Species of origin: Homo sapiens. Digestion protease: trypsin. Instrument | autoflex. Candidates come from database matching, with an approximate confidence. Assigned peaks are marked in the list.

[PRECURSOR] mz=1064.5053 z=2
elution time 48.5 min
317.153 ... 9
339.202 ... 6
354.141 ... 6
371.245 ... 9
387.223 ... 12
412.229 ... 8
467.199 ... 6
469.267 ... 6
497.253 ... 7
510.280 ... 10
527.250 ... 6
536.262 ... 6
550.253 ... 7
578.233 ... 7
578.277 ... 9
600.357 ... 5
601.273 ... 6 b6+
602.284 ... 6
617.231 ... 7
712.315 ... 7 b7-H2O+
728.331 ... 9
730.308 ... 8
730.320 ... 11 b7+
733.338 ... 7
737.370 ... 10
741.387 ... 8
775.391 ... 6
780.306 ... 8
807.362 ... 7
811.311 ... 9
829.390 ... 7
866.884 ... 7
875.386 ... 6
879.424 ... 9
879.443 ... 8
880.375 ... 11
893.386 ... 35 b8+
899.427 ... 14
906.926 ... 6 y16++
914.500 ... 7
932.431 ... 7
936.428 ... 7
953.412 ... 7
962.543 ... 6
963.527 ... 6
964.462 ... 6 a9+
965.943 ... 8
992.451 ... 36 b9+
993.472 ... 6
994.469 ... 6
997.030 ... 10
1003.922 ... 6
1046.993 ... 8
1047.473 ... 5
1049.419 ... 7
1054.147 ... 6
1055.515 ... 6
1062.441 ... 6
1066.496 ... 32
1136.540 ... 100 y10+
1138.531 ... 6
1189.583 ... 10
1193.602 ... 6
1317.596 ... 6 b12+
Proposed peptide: ISDVEGEYVPVEGDEVTYK
P(correct): 0.80
Lower-ranked matches: something else (0.20)